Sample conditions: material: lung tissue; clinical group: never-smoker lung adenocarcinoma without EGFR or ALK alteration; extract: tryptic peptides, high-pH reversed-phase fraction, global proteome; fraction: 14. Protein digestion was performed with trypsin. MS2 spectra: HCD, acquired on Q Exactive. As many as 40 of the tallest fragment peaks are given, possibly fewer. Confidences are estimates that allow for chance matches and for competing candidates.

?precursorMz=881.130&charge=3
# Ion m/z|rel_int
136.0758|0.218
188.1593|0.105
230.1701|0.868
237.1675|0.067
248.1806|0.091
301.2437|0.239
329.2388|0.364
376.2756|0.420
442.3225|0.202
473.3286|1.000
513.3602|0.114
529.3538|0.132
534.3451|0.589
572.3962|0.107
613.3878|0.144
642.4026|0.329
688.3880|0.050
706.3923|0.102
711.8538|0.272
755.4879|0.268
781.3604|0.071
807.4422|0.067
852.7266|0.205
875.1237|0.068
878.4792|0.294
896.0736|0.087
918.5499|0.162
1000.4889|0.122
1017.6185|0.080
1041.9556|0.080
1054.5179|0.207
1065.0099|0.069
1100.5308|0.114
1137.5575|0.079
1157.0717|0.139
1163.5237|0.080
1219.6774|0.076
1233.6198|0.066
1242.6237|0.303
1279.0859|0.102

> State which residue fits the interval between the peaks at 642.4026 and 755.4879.
The interval measures 113.0853 and matches leucine or isoleucine (L/I), residue mass 113.0841.

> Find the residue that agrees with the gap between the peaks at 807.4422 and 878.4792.
gap=71.0370; residue=alanine (A); residue mass=71.0371

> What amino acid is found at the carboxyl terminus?
K = lysine.

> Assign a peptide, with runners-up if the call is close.
[TMT6plex]-VLAELYVSDREGSDATGDGTK[TMT6plex], probability 0.99

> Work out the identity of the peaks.
y1 376.28
y3 534.35
y5 706.39
y6 807.44
y7 878.48
y10 1137.56
y12^2 711.85
y17^2 1000.49
y18^2 1065.01
y19^2 1100.53
y20^2 1157.07
b1 329.24
b2 442.32
b3 513.36
b4 642.40
b5 755.49
b6 918.55
b7 1017.62
b9 1219.68
b10^2 688.39
b18^2 1054.52
a1 301.24
precursor-H2O^3 875.12
Imm-Y 136.08
cleaved tag 230.17

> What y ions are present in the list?
y1, y3, y5, y6, y7, y10, y12, y17, y18, y19 and y20.

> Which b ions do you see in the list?
b1, b2, b3, b4, b5, b6, b7, b9, b10 and b18.

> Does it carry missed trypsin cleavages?
It contains 1, located after R10.